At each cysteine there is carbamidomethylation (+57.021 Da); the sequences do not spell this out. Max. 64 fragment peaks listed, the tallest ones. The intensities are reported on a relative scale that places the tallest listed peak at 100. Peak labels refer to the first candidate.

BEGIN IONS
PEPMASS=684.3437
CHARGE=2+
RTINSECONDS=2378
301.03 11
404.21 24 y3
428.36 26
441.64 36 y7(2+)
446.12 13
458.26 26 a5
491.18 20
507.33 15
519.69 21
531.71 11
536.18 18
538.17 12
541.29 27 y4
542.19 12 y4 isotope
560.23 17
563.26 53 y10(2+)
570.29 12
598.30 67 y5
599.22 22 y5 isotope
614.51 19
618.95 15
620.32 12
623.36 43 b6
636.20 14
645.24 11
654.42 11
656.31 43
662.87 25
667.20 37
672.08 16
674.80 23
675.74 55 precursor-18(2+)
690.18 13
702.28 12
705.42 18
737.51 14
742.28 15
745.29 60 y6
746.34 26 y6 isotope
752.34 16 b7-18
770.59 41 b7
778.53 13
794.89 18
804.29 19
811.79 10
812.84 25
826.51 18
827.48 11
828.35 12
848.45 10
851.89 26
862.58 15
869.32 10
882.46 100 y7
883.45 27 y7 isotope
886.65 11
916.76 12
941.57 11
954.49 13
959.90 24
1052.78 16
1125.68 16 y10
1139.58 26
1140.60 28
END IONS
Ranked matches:
1) LESGVHFGHQTR - 0.99
Chemical formula: C59H90N20O18; Precursor mass error: -1.0 ppm; Bond coverage: 6 of 11; Organism: Cutibacterium granulosum; Observed mass: 1366.673 Da; Order not shown by the fragments: L1-E2, S3-V5, Q10-R12

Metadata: The sample under study is from Cutibacterium granulosum DSM 20700. Digest: trypsin. Fragmentation by CID; spectra measured on Orbitrap Fusion Lumos. Fragments were measured at unit resolution, so match them within 0.5 m/z.